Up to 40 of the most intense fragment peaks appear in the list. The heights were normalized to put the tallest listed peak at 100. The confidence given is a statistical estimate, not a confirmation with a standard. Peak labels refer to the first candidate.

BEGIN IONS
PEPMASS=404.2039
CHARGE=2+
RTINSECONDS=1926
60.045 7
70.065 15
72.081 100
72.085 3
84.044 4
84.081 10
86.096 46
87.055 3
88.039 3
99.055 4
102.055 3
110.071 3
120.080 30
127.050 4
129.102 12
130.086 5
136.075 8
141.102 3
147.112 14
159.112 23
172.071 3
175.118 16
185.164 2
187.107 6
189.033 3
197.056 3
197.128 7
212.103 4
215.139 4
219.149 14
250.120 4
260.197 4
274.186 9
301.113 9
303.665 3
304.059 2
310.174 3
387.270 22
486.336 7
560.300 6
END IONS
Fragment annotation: {"imm V": 72.081, "imm L/I": 86.096, "a2": 159.112, "y1": 147.112, "y1-H2O": 129.102, "imm K-NH3": 84.081, "a1": 60.045, "b2": 187.107, "y1-NH3": 130.086, "y2": 260.197, "imm N": 87.055}
Peptide candidates:
  SVC[+57.0215]NSIK (likely)
Measured neutral mass: 806.393 Da

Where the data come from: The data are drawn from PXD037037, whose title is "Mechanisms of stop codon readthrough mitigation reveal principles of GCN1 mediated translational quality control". Organisms in this study: Caenorhabditis elegans and Homo sapiens. Proteins were subjected to digestion with trypsin. The peptide ions were fragmented by HCD; the mass spectrometer was Q Exactive HF.